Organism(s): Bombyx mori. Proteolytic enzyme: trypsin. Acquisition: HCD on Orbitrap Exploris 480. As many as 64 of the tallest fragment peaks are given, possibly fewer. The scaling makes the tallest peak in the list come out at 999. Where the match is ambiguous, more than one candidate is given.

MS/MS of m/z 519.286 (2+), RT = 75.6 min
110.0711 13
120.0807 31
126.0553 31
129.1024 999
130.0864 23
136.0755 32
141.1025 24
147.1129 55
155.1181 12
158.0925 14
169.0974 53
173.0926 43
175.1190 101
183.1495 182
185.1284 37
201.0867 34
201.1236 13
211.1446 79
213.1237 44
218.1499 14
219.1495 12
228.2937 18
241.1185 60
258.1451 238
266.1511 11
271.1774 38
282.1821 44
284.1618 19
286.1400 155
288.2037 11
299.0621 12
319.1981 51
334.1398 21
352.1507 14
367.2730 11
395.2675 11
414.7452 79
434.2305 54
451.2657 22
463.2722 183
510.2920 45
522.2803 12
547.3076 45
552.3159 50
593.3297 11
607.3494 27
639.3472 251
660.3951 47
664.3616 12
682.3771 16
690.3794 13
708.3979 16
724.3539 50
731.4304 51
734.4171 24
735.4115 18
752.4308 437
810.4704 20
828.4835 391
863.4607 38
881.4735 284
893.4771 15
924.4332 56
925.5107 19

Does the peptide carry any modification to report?
Yes. Modification list: carbamidomethylation on the N-terminus.

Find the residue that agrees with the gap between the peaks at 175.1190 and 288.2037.
They sit 113.0847 apart, and that matches leucine or isoleucine (L/I) (residue mass 113.0841).

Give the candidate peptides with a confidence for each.
[+57.0215]-VEISTYLR, high

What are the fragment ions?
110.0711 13 [none]
120.0807 31 [none]
126.0553 31 [none]
129.1024 999 [a1]
130.0864 23 [none]
136.0755 32 [imm(Y)]
141.1025 24 [none]
147.1129 55 [none]
155.1181 12 [none]
158.0925 14 [y1-17]
169.0974 53 [none]
173.0926 43 [none]
175.1190 101 [y1]
183.1495 182 [none]
185.1284 37 [none]
201.0867 34 [none]
201.1236 13 [IS internal]
211.1446 79 [none]
213.1237 44 [none]
218.1499 14 [none]
219.1495 12 [none]
228.2937 18 [none]
241.1185 60 [none]
258.1451 238 [a2]
266.1511 11 [none]
271.1774 38 [y2-17]
282.1821 44 [none]
284.1618 19 [none]
286.1400 155 [b2]
288.2037 11 [y2]
299.0621 12 [none]
319.1981 51 [none]
334.1398 21 [STY-18 internal]
352.1507 14 [STY internal]
367.2730 11 [none]
395.2675 11 [none]
414.7452 79 [none]
434.2305 54 [none]
451.2657 22 [y3]
463.2722 183 [none]
510.2920 45 [none]
522.2803 12 [none]
547.3076 45 [none]
552.3159 50 [y4]
593.3297 11 [none]
607.3494 27 [none]
639.3472 251 [y5]
660.3951 47 [none]
664.3616 12 [none]
682.3771 16 [none]
690.3794 13 [none]
708.3979 16 [none]
724.3539 50 [none]
731.4304 51 [none]
734.4171 24 [y6-18]
735.4115 18 [y6-17]
752.4308 437 [y6]
810.4704 20 [none]
828.4835 391 [none]
863.4607 38 [none]
881.4735 284 [y7]
893.4771 15 [none]
924.4332 56 [none]
925.5107 19 [none]

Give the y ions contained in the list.
y1, y2, y3, y4, y5, y6 and y7.

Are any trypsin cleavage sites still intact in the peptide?
It has none.

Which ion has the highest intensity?
Ion a1 is the peak at m/z 129.1024: the first residue (V), charge 1+, minus CO.